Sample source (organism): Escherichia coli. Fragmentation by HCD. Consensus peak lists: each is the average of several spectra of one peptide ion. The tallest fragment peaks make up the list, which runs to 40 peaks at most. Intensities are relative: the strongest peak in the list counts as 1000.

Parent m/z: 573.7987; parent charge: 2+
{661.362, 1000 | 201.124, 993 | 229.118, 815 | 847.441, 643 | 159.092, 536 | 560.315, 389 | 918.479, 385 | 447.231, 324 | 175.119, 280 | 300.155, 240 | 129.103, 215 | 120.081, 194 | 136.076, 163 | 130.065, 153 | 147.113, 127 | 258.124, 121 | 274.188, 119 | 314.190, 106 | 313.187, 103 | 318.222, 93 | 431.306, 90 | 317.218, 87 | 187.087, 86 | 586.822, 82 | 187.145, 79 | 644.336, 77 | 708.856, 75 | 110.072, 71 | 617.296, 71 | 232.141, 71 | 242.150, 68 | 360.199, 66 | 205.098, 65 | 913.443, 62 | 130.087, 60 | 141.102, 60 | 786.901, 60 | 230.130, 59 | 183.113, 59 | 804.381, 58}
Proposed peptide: DLAWTLSQGR [firm, 99%]
PTMs: none; Formula: C50H79N15O16; Bonds covered: 8 of 9
What each peak is: 159.092 is immonium W, 175.119 is y(1)+, 201.124 is a(2)+, 229.118 is b(2)+, 230.130 is internal AW-CO, 232.141 is y(2)+, 258.124 is internal AW, 300.155 is b(3)+, 360.199 is y(3)+, 447.231 is y(4)+, 560.315 is y(5)+, 644.336 is y(6)-NH3+, 661.362 is y(6)+, 847.441 is y(7)+, 918.479 is y(8)+